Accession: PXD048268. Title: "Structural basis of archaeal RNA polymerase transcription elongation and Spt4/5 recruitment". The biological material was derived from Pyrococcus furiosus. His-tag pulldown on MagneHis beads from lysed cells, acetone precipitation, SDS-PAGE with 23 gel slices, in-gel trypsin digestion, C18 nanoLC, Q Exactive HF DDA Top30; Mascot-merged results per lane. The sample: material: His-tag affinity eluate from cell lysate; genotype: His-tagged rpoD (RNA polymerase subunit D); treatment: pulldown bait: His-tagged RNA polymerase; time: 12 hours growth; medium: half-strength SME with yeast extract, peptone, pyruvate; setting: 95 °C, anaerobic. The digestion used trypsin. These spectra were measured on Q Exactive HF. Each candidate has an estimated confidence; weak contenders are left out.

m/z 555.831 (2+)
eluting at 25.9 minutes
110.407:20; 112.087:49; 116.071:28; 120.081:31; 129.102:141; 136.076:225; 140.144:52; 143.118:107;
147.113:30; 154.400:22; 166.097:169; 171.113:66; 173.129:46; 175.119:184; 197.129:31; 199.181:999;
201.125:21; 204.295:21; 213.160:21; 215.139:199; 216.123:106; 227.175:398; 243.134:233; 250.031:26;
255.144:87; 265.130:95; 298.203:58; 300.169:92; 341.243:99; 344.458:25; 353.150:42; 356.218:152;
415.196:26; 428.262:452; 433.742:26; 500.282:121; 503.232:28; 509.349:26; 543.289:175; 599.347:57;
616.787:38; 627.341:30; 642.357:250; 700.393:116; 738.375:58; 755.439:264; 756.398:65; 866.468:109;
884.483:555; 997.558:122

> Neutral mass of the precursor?
Computed: 1109.647 Da. Method: (m/z − 1.00728) × 2.

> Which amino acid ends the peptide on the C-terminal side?
Lysine, K.

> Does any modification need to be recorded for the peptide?
No modification to report.

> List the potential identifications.
ILELFYGKK
How sure: 0.90

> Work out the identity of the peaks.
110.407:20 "?"; 112.087:49 "?"; 116.071:28 "?"; 120.081:31 "Imm-F"; 129.102:141 "y1-H2O+"; 136.076:225 "Imm-Y"; 140.144:52 "?"; 143.118:107 "?";
147.113:30 "y1+"; 154.400:22 "?"; 166.097:169 "?"; 171.113:66 "?"; 173.129:46 "?"; 175.119:184 "?"; 197.129:31 "?"; 199.181:999 "a2+";
201.125:21 "?"; 204.295:21 "?"; 213.160:21 "?"; 215.139:199 "int. LE-CO"; 216.123:106 "?"; 227.175:398 "b2+"; 243.134:233 "int. LE"; 250.031:26 "?";
255.144:87 "?"; 265.130:95 "?"; 298.203:58 "?"; 300.169:92 "?"; 341.243:99 "?"; 344.458:25 "?"; 353.150:42 "?"; 356.218:152 "b3+";
415.196:26 "?"; 428.262:452 "?"; 433.742:26 "y7-H2O++"; 500.282:121 "?"; 503.232:28 "?"; 509.349:26 "?"; 543.289:175 "?"; 599.347:57 "?";
616.787:38 "?"; 627.341:30 "?"; 642.357:250 "y5+"; 700.393:116 "?"; 738.375:58 "?"; 755.439:264 "y6+"; 756.398:65 "?"; 866.468:109 "y7-H2O+";
884.483:555 "y7+"; 997.558:122 "y8+"